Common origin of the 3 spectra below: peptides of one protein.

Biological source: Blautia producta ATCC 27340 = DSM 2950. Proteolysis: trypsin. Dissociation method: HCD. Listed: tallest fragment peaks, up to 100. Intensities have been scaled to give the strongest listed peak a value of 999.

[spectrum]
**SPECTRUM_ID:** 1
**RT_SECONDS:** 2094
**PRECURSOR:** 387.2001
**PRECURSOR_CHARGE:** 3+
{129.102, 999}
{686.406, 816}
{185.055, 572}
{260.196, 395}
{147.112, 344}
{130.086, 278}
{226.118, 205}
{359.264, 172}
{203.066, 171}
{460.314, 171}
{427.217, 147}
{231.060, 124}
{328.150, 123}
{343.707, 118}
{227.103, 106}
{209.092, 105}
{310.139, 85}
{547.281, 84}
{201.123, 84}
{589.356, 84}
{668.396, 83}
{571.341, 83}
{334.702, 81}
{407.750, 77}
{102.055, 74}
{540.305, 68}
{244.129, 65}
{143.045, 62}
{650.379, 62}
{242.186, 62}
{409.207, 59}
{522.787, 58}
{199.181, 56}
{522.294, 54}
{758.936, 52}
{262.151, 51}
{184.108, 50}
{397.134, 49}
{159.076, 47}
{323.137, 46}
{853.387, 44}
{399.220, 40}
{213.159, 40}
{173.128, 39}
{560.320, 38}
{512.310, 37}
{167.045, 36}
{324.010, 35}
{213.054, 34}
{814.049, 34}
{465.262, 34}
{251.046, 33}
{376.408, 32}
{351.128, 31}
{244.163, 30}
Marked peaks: y1 = 147.112 | y2 = 260.196 | y3 = 359.264 | y4 = 460.314 | y5 = 589.356 | y6 = 686.406 | y6++ = 343.707 | y7++ = 407.750 | b2 = 231.060 | y1-H2O = 129.102 | y1-NH3 = 130.086 | y2-H2O = 242.186 | y5-H2O = 571.341 | y6-H2O = 668.396 | y6-H2O++ = 334.702 | a2 = 203.066 | int TV-CO = 173.128 | int TV = 201.123 | int PE-H2O = 209.092 | int VL = 213.159 | int PE = 227.103 | int DK = 244.129 | int PET-H2O = 310.139 | int PET = 328.150 | int PETV = 427.217 | immonium E = 102.055
Assignment: DDDKPETVLK (0.99)

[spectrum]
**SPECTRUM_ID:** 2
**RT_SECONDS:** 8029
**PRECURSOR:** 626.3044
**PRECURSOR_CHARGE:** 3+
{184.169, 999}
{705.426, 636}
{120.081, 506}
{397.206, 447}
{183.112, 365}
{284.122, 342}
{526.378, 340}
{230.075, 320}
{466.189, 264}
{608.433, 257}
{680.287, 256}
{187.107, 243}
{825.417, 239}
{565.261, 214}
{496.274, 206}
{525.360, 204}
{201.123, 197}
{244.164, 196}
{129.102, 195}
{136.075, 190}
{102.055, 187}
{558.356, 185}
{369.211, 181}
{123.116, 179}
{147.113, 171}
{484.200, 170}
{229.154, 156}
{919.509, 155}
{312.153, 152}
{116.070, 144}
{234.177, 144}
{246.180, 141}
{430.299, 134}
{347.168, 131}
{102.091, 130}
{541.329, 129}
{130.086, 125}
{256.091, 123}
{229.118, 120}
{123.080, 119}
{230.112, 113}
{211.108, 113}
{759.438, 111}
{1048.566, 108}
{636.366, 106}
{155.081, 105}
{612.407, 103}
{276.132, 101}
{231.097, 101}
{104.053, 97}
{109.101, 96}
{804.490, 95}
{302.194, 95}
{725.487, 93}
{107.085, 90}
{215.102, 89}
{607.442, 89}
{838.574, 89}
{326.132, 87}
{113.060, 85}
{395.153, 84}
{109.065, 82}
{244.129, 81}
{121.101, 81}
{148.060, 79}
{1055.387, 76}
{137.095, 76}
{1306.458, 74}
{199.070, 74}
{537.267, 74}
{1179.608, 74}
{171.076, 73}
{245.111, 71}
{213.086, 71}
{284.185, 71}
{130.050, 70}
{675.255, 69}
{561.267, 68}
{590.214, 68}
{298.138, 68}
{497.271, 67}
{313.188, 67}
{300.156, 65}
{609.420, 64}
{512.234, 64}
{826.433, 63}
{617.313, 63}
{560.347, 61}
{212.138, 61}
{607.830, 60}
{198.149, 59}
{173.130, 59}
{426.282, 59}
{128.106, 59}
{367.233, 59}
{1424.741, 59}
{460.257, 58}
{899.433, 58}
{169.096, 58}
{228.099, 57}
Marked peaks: y1 = 147.113 | y2 = 246.180 | y4 = 430.299 | y5 = 558.356 | y6 = 705.426 | y7 = 804.490 | y8 = 919.509 | y8++ = 460.257 | y9 = 1048.566 | y10 = 1179.608 | b2 = 211.108 | b3 = 326.132 | b5 = 484.200 | y1-H2O = 129.102 | y1-NH3 = 130.086 | y2-NH3 = 229.154 | y5-NH3 = 541.329 | b5-H2O = 466.189 | b6-H2O = 565.261 | b7-H2O = 680.287 | b10-H2O = 1055.387 | a2 = 183.112 | a3 = 298.138 | int FQA = 347.168 | immonium E = 102.055 | immonium M = 104.053 | immonium F = 120.081
Assignment: (-17.03)-QVDGTVDMEDVFQAIVK (0.99)

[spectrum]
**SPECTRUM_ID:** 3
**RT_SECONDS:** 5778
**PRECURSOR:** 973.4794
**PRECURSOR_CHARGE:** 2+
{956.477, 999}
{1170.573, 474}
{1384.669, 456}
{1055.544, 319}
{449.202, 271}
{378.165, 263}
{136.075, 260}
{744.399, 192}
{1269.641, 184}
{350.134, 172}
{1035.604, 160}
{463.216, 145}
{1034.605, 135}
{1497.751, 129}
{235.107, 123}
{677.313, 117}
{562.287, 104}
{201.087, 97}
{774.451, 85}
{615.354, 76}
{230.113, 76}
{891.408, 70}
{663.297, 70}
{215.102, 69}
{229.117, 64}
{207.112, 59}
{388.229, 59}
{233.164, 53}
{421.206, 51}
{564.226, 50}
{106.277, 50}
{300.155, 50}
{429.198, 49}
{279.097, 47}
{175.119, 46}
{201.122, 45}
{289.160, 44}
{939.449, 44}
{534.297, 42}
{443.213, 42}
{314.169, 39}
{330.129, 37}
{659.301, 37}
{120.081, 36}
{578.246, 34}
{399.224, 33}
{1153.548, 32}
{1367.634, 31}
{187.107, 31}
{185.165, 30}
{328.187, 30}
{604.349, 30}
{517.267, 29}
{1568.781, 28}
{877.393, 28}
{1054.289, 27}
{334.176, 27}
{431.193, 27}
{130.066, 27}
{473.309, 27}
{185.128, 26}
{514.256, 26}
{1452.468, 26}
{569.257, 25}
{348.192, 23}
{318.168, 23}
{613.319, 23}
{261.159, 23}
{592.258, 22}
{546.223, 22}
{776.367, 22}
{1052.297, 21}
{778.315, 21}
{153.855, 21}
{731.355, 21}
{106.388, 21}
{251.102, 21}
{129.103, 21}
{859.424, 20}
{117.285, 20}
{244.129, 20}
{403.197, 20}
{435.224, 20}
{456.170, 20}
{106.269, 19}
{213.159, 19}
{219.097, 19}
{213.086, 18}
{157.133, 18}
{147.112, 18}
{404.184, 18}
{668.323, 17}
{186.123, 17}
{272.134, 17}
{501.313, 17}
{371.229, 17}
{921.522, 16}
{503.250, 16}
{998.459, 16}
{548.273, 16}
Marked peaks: y1 = 175.119 | y2 = 289.160 | y3 = 388.229 | y4 = 501.313 | y5 = 615.354 | y6 = 744.399 | y7 = 859.424 | y8 = 956.477 | y9 = 1055.544 | y10 = 1170.573 | y11 = 1269.641 | y12 = 1384.669 | y13 = 1497.751 | y14 = 1568.781 | b2 = 215.102 | b3 = 378.165 | b4 = 449.202 | b5 = 562.287 | b6 = 677.313 | b8 = 891.408 | y2-NH3 = 272.134 | y8-NH3 = 939.449 | y10-NH3 = 1153.548 | y12-NH3 = 1367.634 | b4-H2O = 431.193 | b6-H2O = 659.301 | a2 = 187.107 | a4 = 421.206 | int AI-CO = 157.133 | int AI = 185.128 | int IV-CO = 185.165 | int ID-CO = 201.122 | int YA-CO = 207.112 | int PD = 213.086 | int IV = 213.159 | int ID = 229.117 | int YA = 235.107 | int DY-CO = 251.102 | int DY = 279.097 | int AID = 300.155 | int VDV = 314.169 | int IDV = 328.187 | int DVD = 330.129 | int YAI = 348.192 | int DYA = 350.134 | int AIDV = 399.224 | int DVDV = 429.198 | int IDVD = 443.213 | int PDEN = 456.170 | int DYAI = 463.216 | int PDENI = 569.257 | int PDENIV = 668.323 | immonium Y = 136.075
Assignment: VDYAIDVDVPDENIVNR (0.99)

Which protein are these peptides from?
Adenylate kinase (adk, A0ABX6JBR7).

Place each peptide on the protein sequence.
VDYAIDVDVPDENIVNR (107-123), DDDKPETVLK (161-170), QVDGTVDMEDVFQAIVK (194-210).

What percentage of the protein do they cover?
The protein has 214 residues and they cover 44 of them (21%).